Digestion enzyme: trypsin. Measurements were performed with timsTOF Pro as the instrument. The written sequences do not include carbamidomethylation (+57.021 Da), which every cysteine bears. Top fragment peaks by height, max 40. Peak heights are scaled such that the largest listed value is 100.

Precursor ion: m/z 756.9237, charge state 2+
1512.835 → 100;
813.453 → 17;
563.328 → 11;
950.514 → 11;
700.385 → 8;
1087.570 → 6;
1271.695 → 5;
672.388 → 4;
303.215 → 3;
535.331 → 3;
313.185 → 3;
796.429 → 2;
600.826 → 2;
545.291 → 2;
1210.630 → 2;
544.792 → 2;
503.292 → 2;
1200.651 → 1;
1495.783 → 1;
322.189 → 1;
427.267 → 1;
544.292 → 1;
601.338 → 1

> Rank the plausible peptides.
GAIAIHHPNVAEKR
Match confidence: high

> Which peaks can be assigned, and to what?
303.22 (y2+) | 313.19 (b4+) | 322.19 (int. AIH) | 503.29 (y4+) | 535.33 (a6+) | 544.29 (y9++) | 563.33 (b6+) | 600.83 (y10++) | 672.39 (a7+) | 700.39 (b7+) | 796.43 (y7-NH3+) | 813.45 (y7+) | 950.51 (y8+) | 1087.57 (y9+) | 1200.65 (y10+) | 1210.63 (b12+) | 1271.70 (y11+) | 1512.84 (parent+)

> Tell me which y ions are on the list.
y2, y4, y7, y8, y9, y10 and y11.

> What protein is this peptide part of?
Protease 1 (P15636, Achromobacter lyticus), residues 348 to 361.

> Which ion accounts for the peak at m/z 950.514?
The ion observed at m/z 950.514 is y8+. It represents the last 8 residues (HPNVAEKR), charge 1+.